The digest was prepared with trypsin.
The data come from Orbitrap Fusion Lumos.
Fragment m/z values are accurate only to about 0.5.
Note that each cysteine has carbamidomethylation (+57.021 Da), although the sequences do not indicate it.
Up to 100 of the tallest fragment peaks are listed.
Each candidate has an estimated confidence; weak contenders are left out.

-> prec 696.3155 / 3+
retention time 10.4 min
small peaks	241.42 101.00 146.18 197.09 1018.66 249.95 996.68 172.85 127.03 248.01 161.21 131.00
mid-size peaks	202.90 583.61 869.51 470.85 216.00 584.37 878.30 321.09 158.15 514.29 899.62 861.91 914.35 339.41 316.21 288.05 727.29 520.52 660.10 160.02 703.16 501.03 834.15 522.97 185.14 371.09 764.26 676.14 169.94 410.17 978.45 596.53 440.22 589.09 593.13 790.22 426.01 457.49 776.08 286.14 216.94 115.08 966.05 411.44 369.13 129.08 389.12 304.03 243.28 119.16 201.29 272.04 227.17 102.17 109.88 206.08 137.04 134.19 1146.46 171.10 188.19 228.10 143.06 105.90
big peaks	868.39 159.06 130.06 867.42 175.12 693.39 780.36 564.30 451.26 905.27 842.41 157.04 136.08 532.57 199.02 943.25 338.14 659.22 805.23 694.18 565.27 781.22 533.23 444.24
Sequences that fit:
  DSSDDRQTWESSEILYR: near certain
Modifications: none
Precursor error: +0.3 ppm
Matched intensity: 44%
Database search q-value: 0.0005
Stretches of unproven order: D1-S2, D4-R6, Q7-T8, W9-E10
Identified fragments:
159.06  immonium W
867.42  y7
175.12  y1
693.39  y5
780.36  y6
564.30  y4
451.26  y3
905.27  b8
157.04  y1-18
136.08  immonium Y
943.25  y15(2+)
338.14  y2
659.22  b6-17
565.27  y4 iso1
781.22  y6 iso1
444.24  b8-18(2+)
321.09  y2-17
899.62  y14(2+)
660.10  b6-17 iso1
676.14  b6
272.04  b3-18